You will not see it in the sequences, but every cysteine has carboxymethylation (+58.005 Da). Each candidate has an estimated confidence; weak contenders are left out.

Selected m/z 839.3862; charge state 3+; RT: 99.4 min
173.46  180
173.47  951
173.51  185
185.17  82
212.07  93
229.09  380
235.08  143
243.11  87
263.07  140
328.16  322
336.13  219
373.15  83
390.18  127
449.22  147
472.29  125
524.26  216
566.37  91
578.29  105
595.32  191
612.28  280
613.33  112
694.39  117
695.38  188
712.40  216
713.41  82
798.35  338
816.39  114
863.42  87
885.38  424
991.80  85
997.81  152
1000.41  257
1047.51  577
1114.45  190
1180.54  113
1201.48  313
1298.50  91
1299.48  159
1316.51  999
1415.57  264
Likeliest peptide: NNVATLVFNQVDSNDSGEYICR 99%
Monoisotopic mass: 2515.1285 Da | Share of listed intensity explained: 61% | Bond coverage: 14 of 21 | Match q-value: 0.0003 | Precursor neutral mass: 2515.137 Da | Order taken from the database: A4-L6, F8-Q10, G17-E18, C21-R22
Matched peaks: 1316.51 -> y11, 885.38 -> y7, 229.09 -> b2, 798.35 -> y6, 328.16 -> b3, 1201.48 -> y10, 612.28 -> y4, 1415.57 -> y12, 1000.41 -> y8, 336.13 -> y2, 712.40 -> b7, 595.32 -> b6-H2O, 1114.45 -> y9, 695.38 -> b7-NH3, 1299.48 -> y11-NH3, 449.22 -> y3, 390.18 -> internal FNQ, 694.39 -> b7-H2O, 613.33 -> b6, 212.07 -> b2-NH3, 1298.50 -> y11-H2O, 243.11 -> internal NQ

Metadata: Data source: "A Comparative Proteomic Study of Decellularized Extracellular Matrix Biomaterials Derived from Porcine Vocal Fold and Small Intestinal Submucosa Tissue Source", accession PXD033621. This sample is of Sus scrofa origin. Experimental condition: material: vocal fold; treatment: native (not decellularized). Cleaved with trypsin. Spectra were acquired on Orbitrap Fusion.